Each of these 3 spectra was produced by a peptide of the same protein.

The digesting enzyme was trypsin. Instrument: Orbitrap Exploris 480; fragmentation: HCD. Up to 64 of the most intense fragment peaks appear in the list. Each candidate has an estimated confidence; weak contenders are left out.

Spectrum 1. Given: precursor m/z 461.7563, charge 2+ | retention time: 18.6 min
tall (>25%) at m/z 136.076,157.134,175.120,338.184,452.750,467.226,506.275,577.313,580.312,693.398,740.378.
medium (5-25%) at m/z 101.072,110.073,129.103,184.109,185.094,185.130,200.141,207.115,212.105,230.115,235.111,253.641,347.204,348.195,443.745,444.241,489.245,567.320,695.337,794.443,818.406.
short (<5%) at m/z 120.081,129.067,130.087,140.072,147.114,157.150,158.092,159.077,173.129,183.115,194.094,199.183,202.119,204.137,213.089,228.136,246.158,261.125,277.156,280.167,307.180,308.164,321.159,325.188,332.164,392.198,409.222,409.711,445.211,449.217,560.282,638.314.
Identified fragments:
175.120  y1 +R
338.184  y2 +Y
467.226  y3 +E
580.312  y4 +I
693.398  y5 +I
347.204  y5²⁺
794.443  y6 +T
230.115  b2 +QT
158.092  y1-NH3
321.159  y2-NH3
449.217  y3-H2O
212.105  b2-H2O
213.089  b2-NH3
325.188  b3-H2O
567.320  b5-H2O
101.072  a1
202.119  a2
452.750  p-H2O²⁺
136.076  immonium Y
Shortlist:
* QTIIEYR, 0.99

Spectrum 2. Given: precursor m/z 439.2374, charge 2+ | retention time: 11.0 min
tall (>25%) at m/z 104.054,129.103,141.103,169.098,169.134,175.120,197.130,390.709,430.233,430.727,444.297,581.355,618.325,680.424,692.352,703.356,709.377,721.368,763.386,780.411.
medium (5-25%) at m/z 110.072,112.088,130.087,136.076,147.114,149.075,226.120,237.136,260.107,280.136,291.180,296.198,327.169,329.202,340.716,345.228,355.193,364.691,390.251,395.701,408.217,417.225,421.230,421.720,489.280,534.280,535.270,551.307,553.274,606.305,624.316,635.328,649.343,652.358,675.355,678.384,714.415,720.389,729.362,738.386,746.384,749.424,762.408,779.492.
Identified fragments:
175.120  y1 +R
551.307  y4 +GYR
652.358  y5 +T
709.377  y6 +G
355.193  y6²⁺
780.411  y7 +A
390.709  y7²⁺
169.098  b2 +PA
226.120  b3 +G
327.169  b4 +T
703.356  b7 +GYR
534.280  y4-NH3
635.328  y5-NH3
692.352  y6-NH3
762.408  y7-H2O
763.386  y7-NH3
141.103  a2
430.233  p-H2O²⁺
430.727  p-NH3²⁺
112.088  immonium R-NH3
136.076  immonium Y
Shortlist:
* PAGTGYRR, 0.98

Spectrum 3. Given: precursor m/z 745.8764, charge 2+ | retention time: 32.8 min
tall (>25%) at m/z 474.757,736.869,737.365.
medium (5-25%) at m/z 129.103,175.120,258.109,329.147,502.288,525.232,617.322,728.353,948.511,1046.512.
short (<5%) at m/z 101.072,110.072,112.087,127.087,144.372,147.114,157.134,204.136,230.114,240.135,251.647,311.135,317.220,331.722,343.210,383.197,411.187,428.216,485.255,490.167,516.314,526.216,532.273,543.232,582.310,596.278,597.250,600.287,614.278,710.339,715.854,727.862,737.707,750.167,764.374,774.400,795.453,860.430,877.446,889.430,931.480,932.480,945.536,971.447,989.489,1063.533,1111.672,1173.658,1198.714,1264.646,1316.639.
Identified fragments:
175.120  y1 +R
502.288  y4 +NGR
617.322  y5 +D
764.374  y6 +F
948.511  y8 +AL
474.757  y8²⁺
1063.533  y9 +D
532.273  y9²⁺
258.109  b2 +QE
329.147  b3 +A
428.216  b4 +V
543.232  b5 +D
614.278  b6 +A
1316.639  b12
485.255  y4-NH3
600.287  y5-NH3
860.430  y7-NH3
931.480  y8-NH3
1046.512  y9-NH3
311.135  b3-H2O
411.187  b4-NH3
525.232  b5-H2O
526.216  b5-NH3
596.278  b6-H2O
597.250  b6-NH3
710.339  b7-NH3
971.447  b9-H2O
101.072  a1
230.114  a2
736.869  p-H2O²⁺
737.365  p-NH3²⁺
112.087  immonium R-NH3
932.480  y8-NH3 M+1
Shortlist:
* QEAVDALFDNGRR, 0.99

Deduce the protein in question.
DNA-directed RNA polymerase subunit beta' (rpoC, A0A4P6HIE3, Solidesulfovibrio carbinolicus).

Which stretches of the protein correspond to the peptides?
QEAVDALFDNGRR (307-319), QTIIEYR (1054-1060), PAGTGYRR (1347-1354).

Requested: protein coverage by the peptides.
covered=28; length=1388 residues; coverage=2%